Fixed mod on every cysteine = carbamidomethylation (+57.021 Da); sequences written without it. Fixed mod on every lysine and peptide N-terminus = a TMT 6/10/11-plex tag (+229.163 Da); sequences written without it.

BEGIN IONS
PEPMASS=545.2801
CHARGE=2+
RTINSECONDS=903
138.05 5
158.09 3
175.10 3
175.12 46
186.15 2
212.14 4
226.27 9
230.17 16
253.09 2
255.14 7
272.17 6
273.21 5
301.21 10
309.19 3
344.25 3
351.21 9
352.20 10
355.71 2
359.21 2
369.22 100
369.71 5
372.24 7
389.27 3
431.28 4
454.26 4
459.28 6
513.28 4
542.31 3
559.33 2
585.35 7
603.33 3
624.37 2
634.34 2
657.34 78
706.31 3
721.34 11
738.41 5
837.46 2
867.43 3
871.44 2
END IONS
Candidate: AASM[Oxidation]DPPR
Estimated probability: 0.98
Mods: oxidation on M4 | Calculated mass: 1088.5487 Da | Mass error: -2.8 ppm | Share of listed intensity explained: 81% | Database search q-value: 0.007 | From protein: Inverted formin-2 (INF2, Q27J81) | Protein's organism: Homo sapiens | Observed mass: 1088.546 Da | Stretches of unproven order: M4-D5
Peak identities: y1+ at 175.12, y2+ at 272.17, y3+ at 369.22, b1+ at 301.21, b2+ at 372.24, b3+ at 459.28, b5+ at 721.34, y1-NH3+ at 158.09, y2-NH3+ at 255.14, y3-H2O+ at 351.21, y3-NH3+ at 352.20, b4-CH4SO+ at 542.31, b5-CH4SO+ at 657.34, a1+ at 273.21, a2+ at 344.25, a3+ at 431.28, precursor-CH4SO++ at 513.28, tag ion at 230.17

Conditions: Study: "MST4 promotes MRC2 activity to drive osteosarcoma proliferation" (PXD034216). Sample source (organism): Homo sapiens. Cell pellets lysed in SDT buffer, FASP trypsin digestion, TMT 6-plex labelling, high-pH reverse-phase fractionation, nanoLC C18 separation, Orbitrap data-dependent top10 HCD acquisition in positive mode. Sample conditions: strain: SaOS-2; material: osteosarcoma cells; tmt mix: MST4 overexpression and empty vector control, three replicates each. The digesting enzyme was trypsin. The spectra come from Orbitrap Fusion, and fragmentation was by HCD.